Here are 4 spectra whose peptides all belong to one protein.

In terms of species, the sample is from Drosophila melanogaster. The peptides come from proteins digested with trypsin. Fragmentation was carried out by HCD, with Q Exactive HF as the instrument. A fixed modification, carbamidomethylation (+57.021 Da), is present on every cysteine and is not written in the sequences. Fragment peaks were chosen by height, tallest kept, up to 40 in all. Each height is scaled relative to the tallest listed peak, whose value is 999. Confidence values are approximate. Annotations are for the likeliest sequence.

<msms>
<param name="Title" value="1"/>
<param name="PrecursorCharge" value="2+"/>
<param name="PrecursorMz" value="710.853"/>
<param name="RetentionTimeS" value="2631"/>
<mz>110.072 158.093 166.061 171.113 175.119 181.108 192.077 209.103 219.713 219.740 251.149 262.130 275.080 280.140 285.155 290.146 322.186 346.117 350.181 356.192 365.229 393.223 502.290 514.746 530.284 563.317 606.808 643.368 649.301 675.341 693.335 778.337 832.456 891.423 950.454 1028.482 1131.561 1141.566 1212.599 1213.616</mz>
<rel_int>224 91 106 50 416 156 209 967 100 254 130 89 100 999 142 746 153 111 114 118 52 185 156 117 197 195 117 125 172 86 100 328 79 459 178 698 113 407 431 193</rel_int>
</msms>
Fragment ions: y1 +R (175.119) | y2 +D (290.146) | y5 +LMD (649.301) | y6 +E (778.337) | y7 +I (891.423) | y8 +H (1028.482) | y8^2+ (514.746) | y9 +L (1141.566) | y10 +A (1212.599) | y10^2+ (606.808) | y11^2+ +H (675.341) | b2 +AH (209.103) | b3 +A (280.140) | b4 +L (393.223) | b5 +H (530.284) | b6 +I (643.368) | b6^2+ (322.186) | b10 (1131.561) | y1-NH3 (158.093) | b3-H2O (262.130) | a2 (181.108) | a4 (365.229) | a5 (502.290) | internal LH (251.149) | immonium H (110.072)
Peptide matches:
1) AHALHIELMDDR	0.99

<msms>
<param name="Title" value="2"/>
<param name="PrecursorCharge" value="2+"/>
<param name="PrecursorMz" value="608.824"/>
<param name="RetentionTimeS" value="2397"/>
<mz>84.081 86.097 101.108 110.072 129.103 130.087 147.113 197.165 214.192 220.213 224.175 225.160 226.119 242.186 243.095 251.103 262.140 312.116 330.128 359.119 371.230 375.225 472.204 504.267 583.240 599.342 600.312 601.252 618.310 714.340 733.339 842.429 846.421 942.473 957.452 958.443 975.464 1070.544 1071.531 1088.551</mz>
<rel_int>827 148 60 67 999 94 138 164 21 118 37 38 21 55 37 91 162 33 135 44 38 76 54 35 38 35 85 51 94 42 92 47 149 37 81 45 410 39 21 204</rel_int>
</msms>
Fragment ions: y1 +K (147.113) | y2 +D (262.140) | y3 +L (375.225) | y4 +E (504.267) | y5 +N (618.310) | y6 +D (733.339) | y7 +L (846.421) | y8 +E (975.464) | y9 +I (1088.551) | b2 +KI (242.186) | b3 +E (371.230) | b5 +LD (599.342) | b7 +NE (842.429) | b9 +LD (1070.544) | y1-H2O (129.103) | y1-NH3 (130.087) | y8-H2O (957.452) | y8-NH3 (958.443) | y9-NH3 (1071.531) | b2-H2O (224.175) | b2-NH3 (225.160) | a1 (101.108) | a2 (214.192) | p-NH3^2+ (600.312) | internal DNE (359.119) | internal ELDN (472.204) | immonium K-NH3 (84.081) | immonium L/I (86.097)
Peptide matches:
1) KIELDNELDK	0.99

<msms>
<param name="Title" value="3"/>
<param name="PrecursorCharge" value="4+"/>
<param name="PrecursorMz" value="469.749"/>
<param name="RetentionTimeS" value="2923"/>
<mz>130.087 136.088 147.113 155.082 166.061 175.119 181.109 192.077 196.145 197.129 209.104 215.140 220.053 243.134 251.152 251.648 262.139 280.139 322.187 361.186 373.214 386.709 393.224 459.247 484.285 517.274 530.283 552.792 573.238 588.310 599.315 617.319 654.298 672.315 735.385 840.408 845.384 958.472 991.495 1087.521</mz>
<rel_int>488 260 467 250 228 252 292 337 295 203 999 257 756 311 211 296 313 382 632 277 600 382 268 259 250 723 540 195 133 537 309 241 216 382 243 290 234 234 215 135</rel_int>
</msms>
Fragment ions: y1 +K (147.113) | y2 +D (262.139) | y3^2+ +V (181.109) | y6^2+ +DRL (373.214) | y8 +MD (991.495) | y9^2+ +L (552.792) | y10^2+ +E (617.319) | b2 +AH (209.104) | b3 +A (280.139) | b4 +L (393.224) | b5 +H (530.283) | b6^2+ +I (322.187) | b7^2+ +E (386.709) | y1-NH3 (130.087) | internal IE-CO (215.140) | internal IE (243.134) | internal LH (251.152) | internal HALH (459.247) | internal DRLV (484.285)
Peptide matches:
1) AHALHIELMDDRLVDK	0.99

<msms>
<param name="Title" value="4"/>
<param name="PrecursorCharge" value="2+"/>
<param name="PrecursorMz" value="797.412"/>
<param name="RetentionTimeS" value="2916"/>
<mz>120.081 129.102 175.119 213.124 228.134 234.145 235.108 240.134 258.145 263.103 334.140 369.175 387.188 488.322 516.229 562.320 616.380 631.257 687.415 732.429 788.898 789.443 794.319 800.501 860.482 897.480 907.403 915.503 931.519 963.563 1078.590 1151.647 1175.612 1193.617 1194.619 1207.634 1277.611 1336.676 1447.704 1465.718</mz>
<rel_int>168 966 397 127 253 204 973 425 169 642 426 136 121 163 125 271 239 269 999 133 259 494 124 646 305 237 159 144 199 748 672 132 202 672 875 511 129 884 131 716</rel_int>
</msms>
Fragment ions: y1 +R (175.119) | y4 +TLV (488.322) | y5 +Q (616.380) | y6 +A (687.415) | y7 +I (800.501) | y8 +Y (963.563) | y9 +D (1078.590) | y10 +E (1207.634) | y11 +E (1336.676) | y12 +E (1465.718) | b2 +KE (258.145) | b3 +E (387.188) | b4 +E (516.229) | b5 +D (631.257) | b6 +Y (794.319) | b7 +I (907.403) | y12-H2O (1447.704) | b2-H2O (240.134) | b3-H2O (369.175) | p-NH3^2+ (788.898)
Peptide matches:
1) KEEEDYIAQTLVR	0.99

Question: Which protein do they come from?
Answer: Paramyosin, short form (Prm, P35416).

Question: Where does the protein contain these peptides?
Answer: KIELDNELDK (154-163), KEEEDYIAQTLVR (197-209), AHALHIELMDDR (231-242), AHALHIELMDDRLVDK (231-246).

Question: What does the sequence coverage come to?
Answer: 39 out of 640 residues (6%).